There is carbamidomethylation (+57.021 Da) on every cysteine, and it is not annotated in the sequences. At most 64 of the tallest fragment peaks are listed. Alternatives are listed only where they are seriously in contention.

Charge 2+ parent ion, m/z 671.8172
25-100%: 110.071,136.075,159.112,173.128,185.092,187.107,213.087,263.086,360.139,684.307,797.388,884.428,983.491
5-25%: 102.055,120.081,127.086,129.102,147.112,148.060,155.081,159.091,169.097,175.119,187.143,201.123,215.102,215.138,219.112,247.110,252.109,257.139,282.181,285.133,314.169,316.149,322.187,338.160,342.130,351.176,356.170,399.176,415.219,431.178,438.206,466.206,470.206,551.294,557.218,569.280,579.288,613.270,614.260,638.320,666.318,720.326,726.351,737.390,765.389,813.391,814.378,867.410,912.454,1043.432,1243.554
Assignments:
| m/z | ion |
|---|---|
| 360.139 | y3 |
| 187.107 | b2 |
| 159.112 | a2 |
| 110.071 | H immonium |
| 263.086 | y2 |
| 983.491 | b9 |
| 912.454 | b8 |
| 613.270 | y11-H2O++ |
| 120.081 | F immonium |
| 765.389 | b7 |
| 399.176 | int NHF |
| 316.149 | int SLD |
| 148.060 | y1 |
| 737.390 | a7 |
| 466.206 | int DVNH |
| 1043.432 | y9 |
| 356.170 | int HFA |
| 415.219 | b4 |
| 342.130 | y3-H2O |
| 282.181 | b3-H2O |
| 1243.554 | y11 |
| 169.097 | b2-H2O |
| 431.178 | y4 |
| 102.055 | E immonium |
| 351.176 | int VNH |
Top hit: VSLDVNHFAPDE
Assignment confidence: 0.99
Modifications: none | Formula: C59H87N15O21 | Calculated monoisotopic mass: 1341.6201 Da | Mass error: -0.2 ppm | Share of listed intensity explained: 47% | Backbone bonds with an ion: 9 of 11 | Source protein: Heat shock protein beta-1 (HSPB1, P04792) | Neutral mass: 1341.620 Da | Termini: one end was not made by the enzyme

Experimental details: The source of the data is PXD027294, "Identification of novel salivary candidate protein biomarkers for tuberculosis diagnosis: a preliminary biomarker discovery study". The sample comes from Homo sapiens. Recorded for this sample: material: saliva. The digestion used trypsin. The peptide ions were fragmented by HCD; the mass spectrometer was Q Exactive.